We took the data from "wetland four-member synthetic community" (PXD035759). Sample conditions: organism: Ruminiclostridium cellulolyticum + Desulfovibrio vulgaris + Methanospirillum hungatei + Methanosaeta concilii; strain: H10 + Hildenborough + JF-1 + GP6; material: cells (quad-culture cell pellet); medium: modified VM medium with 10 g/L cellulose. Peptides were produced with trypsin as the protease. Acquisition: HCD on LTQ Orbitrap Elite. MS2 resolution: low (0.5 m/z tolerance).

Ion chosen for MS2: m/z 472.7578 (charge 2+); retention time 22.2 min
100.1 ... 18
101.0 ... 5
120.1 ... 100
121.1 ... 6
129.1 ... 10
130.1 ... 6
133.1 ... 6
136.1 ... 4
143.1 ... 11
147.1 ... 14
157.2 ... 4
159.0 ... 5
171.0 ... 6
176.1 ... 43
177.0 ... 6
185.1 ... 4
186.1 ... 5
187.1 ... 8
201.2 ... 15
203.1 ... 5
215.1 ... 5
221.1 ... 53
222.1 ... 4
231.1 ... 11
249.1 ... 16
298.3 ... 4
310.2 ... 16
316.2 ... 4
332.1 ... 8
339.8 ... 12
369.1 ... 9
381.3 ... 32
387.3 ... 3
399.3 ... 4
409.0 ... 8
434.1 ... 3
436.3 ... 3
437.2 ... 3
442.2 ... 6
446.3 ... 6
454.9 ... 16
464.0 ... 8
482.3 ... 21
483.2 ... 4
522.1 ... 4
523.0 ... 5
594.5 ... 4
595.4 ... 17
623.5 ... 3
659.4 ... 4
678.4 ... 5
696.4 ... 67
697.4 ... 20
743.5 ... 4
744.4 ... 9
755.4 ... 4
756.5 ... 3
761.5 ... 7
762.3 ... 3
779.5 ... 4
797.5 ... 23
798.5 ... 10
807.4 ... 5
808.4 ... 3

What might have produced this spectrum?
FTTLTAYK (prob. 99%)

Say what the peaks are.
147.1 y1
310.2 y2
381.3 y3
482.3 y4
595.4 y5
696.4 y6
797.5 y7
399.3 y7(2+)
249.1 b2
129.1 y1-18
678.4 y6-18
339.8 y6-18(2+)
779.5 y7-18
231.1 b2-18
332.1 b3-18
221.1 a2
136.1 imm(Y)
483.2 y4 iso1
697.4 y6 iso1

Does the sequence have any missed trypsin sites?
No missed sites.